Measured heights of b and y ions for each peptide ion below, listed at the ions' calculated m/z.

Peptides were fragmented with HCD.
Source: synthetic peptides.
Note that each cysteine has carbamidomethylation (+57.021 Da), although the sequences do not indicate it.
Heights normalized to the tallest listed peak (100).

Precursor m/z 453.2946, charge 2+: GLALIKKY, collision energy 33
171.113 / 100 b2; 310.176 / 78 y2; 242.150 / 75 b3; 735.476 / 75 y6;
438.271 / 60 y3; 182.081 / 58 y1; 368.242 / 50 y6++; 551.355 / 48 y4;
664.439 / 41 y5; 355.234 / 21 b4; 332.723 / 18 y5++; 424.784 / 12 y7++;
468.318 / 4 b5

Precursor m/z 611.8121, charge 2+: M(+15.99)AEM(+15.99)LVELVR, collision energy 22
516.314 / 100 y4; 219.080 / 82 b2; 615.382 / 79 y5; 175.119 / 68 y1;
875.502 / 68 y7; 1004.544 / 59 y8; 348.122 / 52 b3; 728.466 / 45 y6;
387.271 / 43 y3; 707.310 / 39 b6; 608.242 / 36 b5; 274.187 / 32 y2;
495.158 / 27 b4; 1048.505 / 25 b9; 502.776 / 18 y8++; 949.437 / 16 b8;
836.353 / 14 b7; 1075.582 / 12 y9; 538.294 / 4 y9++

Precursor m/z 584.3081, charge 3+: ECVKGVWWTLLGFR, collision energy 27
492.293 / 100 y4; 706.425 / 84 y6; 379.209 / 79 y3; 605.377 / 70 y5;
859.413 / 22 b7; 892.504 / 19 y7; 573.774 / 13 b9++; 673.334 / 12 b6;
574.265 / 7 b5; 1045.492 / 7 b8; 290.081 / 6 b2; 322.187 / 6 y2;
446.756 / 6 y7++; 523.250 / 6 b8++; 731.422 / 6 y12++; 175.119 / 5 y1;
1146.540 / 5 b9; 246.650 / 4 y4++; 303.192 / 4 y5++; 353.716 / 4 y6++;
630.316 / 4 b10++; 389.149 / 3 b3; 430.210 / 3 b7++; 681.888 / 3 y11++;
1259.624 / 3 b10; 1078.583 / 2 y8; 811.437 / 1 y13++

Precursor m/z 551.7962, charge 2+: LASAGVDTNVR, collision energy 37
760.395 / 100 y7; 489.278 / 87 y4; 185.128 / 80 b2; 604.305 / 74 y5;
918.464 / 70 y9; 831.432 / 32 y8; 175.119 / 25 y1; 272.160 / 24 b3;
703.373 / 23 y6; 989.501 / 21 y10; 388.230 / 8 y3; 274.187 / 7 y2;
352.190 / 1 y6++; 400.219 / 1 b5

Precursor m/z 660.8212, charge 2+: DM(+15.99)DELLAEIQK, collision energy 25
588.335 / 100 y5; 701.419 / 99 y6; 1058.573 / 84 y9; 263.070 / 66 b2;
814.503 / 61 y7; 507.139 / 51 b4; 517.298 / 44 y4; 620.223 / 40 b5;
378.097 / 33 b3; 388.255 / 27 y3; 943.546 / 25 y8; 733.307 / 24 b6;
275.171 / 23 y2; 147.113 / 19 y1; 933.387 / 14 b8; 804.344 / 13 b7;
1046.471 / 7 b9; 603.308 / 5 y10++; 1174.530 / 3 b10

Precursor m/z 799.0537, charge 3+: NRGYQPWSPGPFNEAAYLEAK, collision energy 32
619.295 / 100 b5; 703.851 / 56 y13++; 989.459 / 52 b8; 1406.695 / 26 y13;
902.427 / 24 b7; 765.414 / 23 y7; 218.150 / 22 y2; 1008.500 / 22 y9;
626.814 / 21 y11++; 147.113 / 20 y1; 894.457 / 18 y8; 1309.642 / 18 y12;
491.236 / 16 b4; 694.377 / 14 y6; 1143.533 / 14 b10; 1252.621 / 14 y11;
623.340 / 12 y5; 1155.568 / 11 y10; 495.233 / 10 b8++; 747.367 / 10 y14++;
310.151 / 9 b5++; 460.277 / 9 y4; 655.325 / 8 y12++; 1493.727 / 8 y14;
347.193 / 7 y3; 358.677 / 7 b6++; 716.347 / 5 b6; 271.151 / 4 b2

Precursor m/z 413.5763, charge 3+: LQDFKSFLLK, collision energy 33
147.113 / 100 y1; 607.381 / 85 y5; 260.197 / 74 y2; 373.281 / 35 y3;
441.776 / 30 y7++; 735.476 / 27 y6; 520.349 / 24 y4; 499.289 / 15 y8++;
368.242 / 11 y6++; 242.150 / 9 b2; 882.545 / 8 y7; 357.177 / 7 b3;
997.572 / 5 y8; 260.678 / 2 y4++; 563.319 / 2 y9++; 866.441 / 2 b7

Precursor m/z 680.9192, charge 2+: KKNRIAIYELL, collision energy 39
1116.652 / 100 b9; 824.547 / 41 b7; 245.186 / 40 y2; 132.102 / 37 y1;
356.235 / 37 b6++; 558.830 / 36 b9++; 711.462 / 35 b6; 494.309 / 33 b8++;
412.777 / 29 b7++; 987.610 / 20 b8; 527.341 / 19 b4

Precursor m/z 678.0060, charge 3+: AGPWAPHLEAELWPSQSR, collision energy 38
574.294 / 100 y5; 477.242 / 23 y4; 760.374 / 17 y6; 287.651 / 12 y5++;
1159.553 / 7 b11; 175.119 / 6 y1; 873.458 / 6 y7; 1202.580 / 6 y10;
1073.537 / 5 y9; 262.151 / 4 y2; 390.210 / 4 y3; 1002.500 / 4 y8;
412.198 / 3 b4; 580.280 / 3 b11++; 830.431 / 3 b8; 959.473 / 3 b9;
1030.510 / 3 b10; 1272.637 / 3 b12; 1315.664 / 3 y11; 129.066 / 2 b2;
226.119 / 2 b3; 483.235 / 2 b5; 717.347 / 2 b7

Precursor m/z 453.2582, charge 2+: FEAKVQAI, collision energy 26
629.398 / 100 y6; 277.118 / 51 b2; 758.441 / 31 y7; 132.102 / 27 y1;
774.414 / 27 b7; 203.139 / 19 y2; 703.377 / 15 b6; 387.711 / 11 b7++;
558.361 / 8 y5; 331.198 / 6 y3; 575.319 / 6 b5; 348.155 / 5 b3;
430.266 / 5 y4; 352.192 / 3 b6++; 476.250 / 3 b4

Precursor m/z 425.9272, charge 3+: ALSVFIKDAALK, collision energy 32
453.276 / 100 y8++; 645.393 / 77 y6; 905.545 / 58 y8; 147.113 / 55 y1;
185.128 / 48 b2; 758.477 / 47 y7; 546.327 / 45 y10++; 517.298 / 42 y5;
402.271 / 38 y4; 260.197 / 27 y2; 759.476 / 23 b7; 502.811 / 19 y9++;
379.742 / 13 y7++; 331.234 / 12 y3; 518.297 / 10 b5; 323.200 / 7 y6++;
602.869 / 6 y11++; 380.242 / 4 b7++; 945.540 / 4 b9; 272.160 / 3 b3;
1004.614 / 3 y9; 1091.646 / 2 y10